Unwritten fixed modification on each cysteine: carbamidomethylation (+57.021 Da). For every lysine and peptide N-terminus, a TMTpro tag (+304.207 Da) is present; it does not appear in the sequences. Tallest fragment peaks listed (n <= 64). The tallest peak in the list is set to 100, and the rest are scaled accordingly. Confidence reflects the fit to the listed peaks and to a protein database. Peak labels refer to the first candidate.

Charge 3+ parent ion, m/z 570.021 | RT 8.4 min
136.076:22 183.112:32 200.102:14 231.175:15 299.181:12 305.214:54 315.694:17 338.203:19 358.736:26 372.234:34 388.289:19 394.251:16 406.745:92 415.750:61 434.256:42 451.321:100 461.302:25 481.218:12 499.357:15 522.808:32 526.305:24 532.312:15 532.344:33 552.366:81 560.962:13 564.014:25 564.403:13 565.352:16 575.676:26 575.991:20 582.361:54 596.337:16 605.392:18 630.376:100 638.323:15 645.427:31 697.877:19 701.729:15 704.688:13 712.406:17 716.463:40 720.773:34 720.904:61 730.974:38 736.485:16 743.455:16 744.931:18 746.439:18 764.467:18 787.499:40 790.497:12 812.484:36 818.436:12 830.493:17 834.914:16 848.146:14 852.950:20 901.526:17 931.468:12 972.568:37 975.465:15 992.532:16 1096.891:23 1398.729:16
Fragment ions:
451.321: y1
630.376: b3
552.366: y2
305.214: cleaved tag
434.256: b1
972.568: b7
812.484: b5-H2O
564.014: parent-H2O^3
605.392: y3-H2O
901.526: b6
830.493: b5
743.455: b4
736.485: y4
790.497: y5-NH3
Potential peptides:
- EPVLSAAIATK | near certain
Formula: C65[13C]14H136N14[15N]4O22
Theoretical neutral mass: 1707.0428 Da
Share of listed intensity explained: 32%
Cleavages seen: 8 of 10
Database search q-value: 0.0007
Protein match: Choline/ethanolamine kinase (CHKB, Q9Y259)
Residues: 160-170
Precursor neutral mass: 1707.041 Da

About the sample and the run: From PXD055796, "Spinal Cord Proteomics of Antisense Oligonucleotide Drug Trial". Organism(s): Homo sapiens. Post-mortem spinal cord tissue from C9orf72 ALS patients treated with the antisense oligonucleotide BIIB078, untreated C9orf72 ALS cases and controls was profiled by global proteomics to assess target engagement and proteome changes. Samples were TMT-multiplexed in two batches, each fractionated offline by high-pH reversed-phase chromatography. Experimental condition: run type: fraction series; material: spinal cord tissue; extract: high-pH reversed-phase peptide fraction; fraction: 06. Enzymatic digestion was performed using trypsin. The spectra come from Orbitrap Astral, and fragmentation was by HCD.